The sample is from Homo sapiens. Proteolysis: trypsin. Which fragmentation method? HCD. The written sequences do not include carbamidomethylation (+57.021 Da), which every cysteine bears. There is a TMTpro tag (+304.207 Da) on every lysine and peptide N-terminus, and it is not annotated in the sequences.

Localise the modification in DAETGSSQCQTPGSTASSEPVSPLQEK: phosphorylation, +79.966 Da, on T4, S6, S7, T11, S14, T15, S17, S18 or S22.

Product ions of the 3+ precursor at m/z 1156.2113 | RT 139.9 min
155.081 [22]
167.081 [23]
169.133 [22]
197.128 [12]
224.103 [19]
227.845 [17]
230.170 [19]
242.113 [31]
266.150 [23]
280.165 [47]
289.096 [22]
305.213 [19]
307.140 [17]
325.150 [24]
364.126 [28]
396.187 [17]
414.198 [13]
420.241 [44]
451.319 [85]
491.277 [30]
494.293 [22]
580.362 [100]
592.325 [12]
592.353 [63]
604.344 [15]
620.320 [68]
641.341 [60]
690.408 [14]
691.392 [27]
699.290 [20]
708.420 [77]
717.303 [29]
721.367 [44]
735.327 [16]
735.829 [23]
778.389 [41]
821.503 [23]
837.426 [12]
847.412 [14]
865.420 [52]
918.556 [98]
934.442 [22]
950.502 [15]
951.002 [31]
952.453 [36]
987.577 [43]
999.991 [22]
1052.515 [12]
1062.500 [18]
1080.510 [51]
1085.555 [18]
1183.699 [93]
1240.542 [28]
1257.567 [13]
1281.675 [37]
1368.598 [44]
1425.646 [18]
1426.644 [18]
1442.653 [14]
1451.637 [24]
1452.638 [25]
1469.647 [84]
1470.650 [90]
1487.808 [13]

Site: S22. Peptide: DAETGSSQCQTPGSTASSEPVS(+79.97)PLQEK. The assignment to S22 agrees with y8 2+ at 641.341, y6 at 1085.555 and y8 at 1281.675, while the assignment to S18 does not. Compatible with y8 2+ at 641.341, y6 at 1085.555 and y8 at 1281.675: S22. Not compatible: S17. Ion evidence (y8 2+ at 641.341, y6 at 1085.555 and y8 at 1281.675) fits S22, not T15.

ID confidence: 99%
Assignments:
155.081  internal PG
169.133  internal PV-CO
197.128  internal PV
224.103  internal PGS-H2O
242.113  internal PGS
289.096  internal QC
305.213  intact tag
364.126  internal PVS(+79.97)
414.198  internal PGSTA
420.241  b1
451.319  y1
491.277  b2
494.293  y6-H3PO4 2+
580.362  y2
592.325  a3
592.353  y8-H3PO4 2+
620.320  b3
641.341  y8 2+
690.408  y3-H2O
691.392  y3-NH3
708.420  y3
721.367  b4
778.389  b5
821.503  y4
837.426  a6
847.412  b6-H2O
865.420  b6
918.556  y5
934.442  b7-H2O
950.502  y16-H3PO4 2+
951.002  y16-H3PO4 2+ 13C
952.453  b7
987.577  y6-H3PO4
1052.515  a8
1062.500  b8-H2O
1080.510  b8
1085.555  y6
1183.699  y8-H3PO4
1240.542  b9
1281.675  y8
1368.598  b10
1451.637  b11-H2O
1452.638  b11-H2O 13C
1469.647  b11
1470.650  b11 13C